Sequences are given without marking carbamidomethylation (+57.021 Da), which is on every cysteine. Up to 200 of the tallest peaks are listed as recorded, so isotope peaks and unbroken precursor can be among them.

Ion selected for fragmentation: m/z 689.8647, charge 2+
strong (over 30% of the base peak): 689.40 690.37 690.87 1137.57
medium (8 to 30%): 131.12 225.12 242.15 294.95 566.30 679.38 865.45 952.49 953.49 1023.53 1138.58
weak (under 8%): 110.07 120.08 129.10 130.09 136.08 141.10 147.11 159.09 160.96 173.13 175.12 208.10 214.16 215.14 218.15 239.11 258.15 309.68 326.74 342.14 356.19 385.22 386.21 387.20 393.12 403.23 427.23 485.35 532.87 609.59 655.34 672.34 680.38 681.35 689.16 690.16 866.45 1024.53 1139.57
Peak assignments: {"147.11": "y1", "403.23": "y3", "566.30": "y4", "679.38": "y5", "865.45": "y6", "952.49": "y7", "1023.53": "y8", "1137.57": "y9", "242.15": "b2", "356.19": "b3", "427.23": "b4", "129.10": "y1-H2O", "130.09": "y1-NH3", "258.15": "y2-NH3", "385.22": "y3-H2O", "386.21": "y3-NH3", "225.12": "b2-NH3", "214.16": "a2", "681.35": "precursor-NH3(2+)", "387.20": "SWI internal", "136.08": "immonium Y", "159.09": "immonium W", "680.38": "y5 13C", "866.45": "y6 13C", "953.49": "y7 13C", "1024.53": "y8 13C", "1138.58": "y9 13C", "1139.57": "y9 13C2"}
Best candidate: LQNASWIYQQK
Assignment confidence: 99%
Competing matches: none found
Molecular formula: C63H95N17O18
Calculated monoisotopic mass: 1377.7041 Da
Share of listed intensity explained: 46%
Bonds covered: 8 of 10
Species: Homo sapiens
Stretches of unproven order: L1-Q2

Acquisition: The specimen is from Homo sapiens. The peptides result from digestion with trypsin. Precursor fragmentation: HCD.